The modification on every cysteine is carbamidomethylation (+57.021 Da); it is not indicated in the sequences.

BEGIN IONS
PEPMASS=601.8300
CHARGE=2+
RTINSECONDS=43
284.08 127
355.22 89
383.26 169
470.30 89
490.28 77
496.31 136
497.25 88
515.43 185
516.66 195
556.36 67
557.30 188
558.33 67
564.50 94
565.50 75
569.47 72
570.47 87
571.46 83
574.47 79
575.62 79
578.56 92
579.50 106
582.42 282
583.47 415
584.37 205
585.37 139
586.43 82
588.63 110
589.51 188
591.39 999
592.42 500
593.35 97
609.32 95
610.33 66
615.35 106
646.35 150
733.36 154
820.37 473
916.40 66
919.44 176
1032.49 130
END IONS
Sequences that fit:
- AVLVSSGVE[Methyl]AEK (prob. 0.45)
- AVLVSSGVEAE[Methyl]K (prob. 0.45)
Localization is not certain.
Precursor neutral mass: 1201.645 Da
Peak labels (best match): 490.28 is y4 | 646.35 is y6 | 733.36 is y7 | 820.37 is y8 | 919.44 is y9 | 1032.49 is y10 | 516.66 is y10^2 | 284.08 is b3 | 383.26 is b4 | 470.30 is b5 | 557.30 is b6 | 355.22 is a4 | 558.33 is b6 M+1

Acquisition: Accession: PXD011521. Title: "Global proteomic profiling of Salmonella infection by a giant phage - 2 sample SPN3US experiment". Proteins were proteolysed with trypsin. Mass spectrometer used: LTQ Orbitrap Velos. Fragment masses are of low resolution, good to about 0.5 m/z.